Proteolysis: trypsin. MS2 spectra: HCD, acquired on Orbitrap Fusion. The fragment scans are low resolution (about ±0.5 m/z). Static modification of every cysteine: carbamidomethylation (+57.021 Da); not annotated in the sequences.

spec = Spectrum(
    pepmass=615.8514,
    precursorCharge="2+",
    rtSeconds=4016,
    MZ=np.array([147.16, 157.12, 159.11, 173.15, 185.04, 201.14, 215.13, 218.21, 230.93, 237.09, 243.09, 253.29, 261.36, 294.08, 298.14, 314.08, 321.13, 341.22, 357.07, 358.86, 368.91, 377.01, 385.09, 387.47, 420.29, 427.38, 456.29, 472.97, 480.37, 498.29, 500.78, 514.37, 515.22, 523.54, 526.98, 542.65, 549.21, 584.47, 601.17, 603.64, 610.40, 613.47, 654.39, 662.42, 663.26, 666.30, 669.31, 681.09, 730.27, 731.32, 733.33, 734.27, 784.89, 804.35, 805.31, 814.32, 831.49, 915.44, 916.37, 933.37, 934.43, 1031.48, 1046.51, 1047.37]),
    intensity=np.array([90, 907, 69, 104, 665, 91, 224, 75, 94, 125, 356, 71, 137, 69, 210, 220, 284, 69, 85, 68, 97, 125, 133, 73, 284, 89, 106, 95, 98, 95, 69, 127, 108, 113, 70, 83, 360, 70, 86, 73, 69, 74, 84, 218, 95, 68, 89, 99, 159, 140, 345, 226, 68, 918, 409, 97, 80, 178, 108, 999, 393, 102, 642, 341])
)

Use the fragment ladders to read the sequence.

The precursor sits at m/z 615.8514 with charge 2+, so the neutral mass is 1229.688 Da.

y ladder from the C-terminus, baseline water + proton = 19.018:
y1 147.16: +128.14 = K/Q
y3 321.13: +173.97 = maybe S + S
y4 420.29: +99.16 = V
y5 549.21: +128.92 = E
y6 662.42: +113.21 = L/I
y7 733.33: +70.91 = A
y8 804.35: +71.02 = A
y9 933.37: +129.02 = E
y10 1046.51: +113.14 = L/I
Spacing between the final y ion and MH+: 184.19 = a gap, perhaps A + L/I, or P + S

Reading the b ions from the N-terminus, with a proton (1.007) as the start:
b2 185.04: +184.03 = a gap, perhaps A + L/I, or P + S
b3 298.14: +113.10 = L/I
b5 498.29: +200.15 = a gap, perhaps A + E, or L/I + S, or T + V

These singly charged ions give only part of the sequence: <gap 184.03>LEAALEV<gap 173.97>(K/Q). L = Leu or Ile.

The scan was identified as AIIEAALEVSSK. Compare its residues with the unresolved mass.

The gap of 184.03 is AI, calculated 184.121.
The gap of 173.97 is SS, calculated 174.064.
The whole peptide comes to 1229.687 Da, against 1229.688 measured.

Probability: 99%
Assignments:
933.37  y9
804.35  y8
157.12  a2
185.04  b2
1046.51  y10
805.31  y8 isotope
934.43  y9 isotope
549.21  y5
733.33  y7
1047.37  y10 isotope
420.29  y4
321.13  y3
662.42  y6
298.14  b3
915.44  y9-H2O
663.26  y6 isotope
498.29  b5
147.16  y1
654.39  a7